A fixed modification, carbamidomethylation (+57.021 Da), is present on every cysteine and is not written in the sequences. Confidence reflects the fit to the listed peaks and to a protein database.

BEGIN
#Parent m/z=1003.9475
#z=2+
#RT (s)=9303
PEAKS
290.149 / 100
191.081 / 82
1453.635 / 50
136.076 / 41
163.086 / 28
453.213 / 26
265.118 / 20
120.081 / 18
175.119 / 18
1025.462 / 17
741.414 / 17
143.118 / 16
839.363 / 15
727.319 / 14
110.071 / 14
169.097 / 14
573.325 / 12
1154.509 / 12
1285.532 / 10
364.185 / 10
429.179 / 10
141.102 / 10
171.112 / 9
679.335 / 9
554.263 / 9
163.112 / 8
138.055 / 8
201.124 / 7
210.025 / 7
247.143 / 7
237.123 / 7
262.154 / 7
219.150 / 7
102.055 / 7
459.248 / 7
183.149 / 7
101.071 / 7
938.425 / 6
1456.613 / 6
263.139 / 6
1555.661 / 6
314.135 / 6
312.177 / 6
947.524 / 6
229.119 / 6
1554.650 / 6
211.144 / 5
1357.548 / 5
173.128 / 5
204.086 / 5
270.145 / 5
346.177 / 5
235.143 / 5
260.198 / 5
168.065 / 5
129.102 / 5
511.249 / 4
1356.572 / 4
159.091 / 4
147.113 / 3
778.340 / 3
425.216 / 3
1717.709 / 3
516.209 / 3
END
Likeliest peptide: [Carbamyl]-FVYTPAMESVCGYFHR
Confidence: 0.99
Modified residues: carbamylation on the N-terminus; Chemical formula: C91H127N23O25S2; Backbone bonds with an ion: 14 of 15; Species: Homo sapiens; Observed mass: 2005.880 Da; Order not fixed by the main ion series: G12-Y13
Peak annotations:
| m/z | ion |
|---|---|
| 175.119 | y1 |
| 312.177 | y2 |
| 459.248 | y3 |
| 679.335 | y5 |
| 839.363 | y6 |
| 938.425 | y7 |
| 1025.462 | y8 |
| 1154.509 | y9 |
| 1285.532 | y10 |
| 1356.572 | y11 |
| 1453.635 | y12 |
| 727.319 | y12²⁺ |
| 191.081 | b1 |
| 290.149 | b2 |
| 453.213 | b3 |
| 554.263 | b4 |
| 163.086 | a1 |
| 262.154 | a2 |
| 425.216 | a3 |
| 141.102 | int PA-CO |
| 169.097 | int PA |
| 235.143 | int VY-CO |
| 237.123 | int YT-CO |
| 263.139 | int VY |
| 265.118 | int YT |
| 270.145 | int TPA |
| 346.177 | int VYT-H2O |
| 364.185 | int VYT |
| 429.179 | int PAME |
| 516.209 | int PAMES |
| 102.055 | imm. E |
| 110.071 | imm. H |
| 120.081 | imm. F |
| 136.076 | imm. Y |

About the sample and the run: organism=Homo sapiens. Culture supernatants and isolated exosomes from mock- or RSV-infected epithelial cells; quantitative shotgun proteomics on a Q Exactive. Digestion: trypsin. The method of fragmentation was HCD.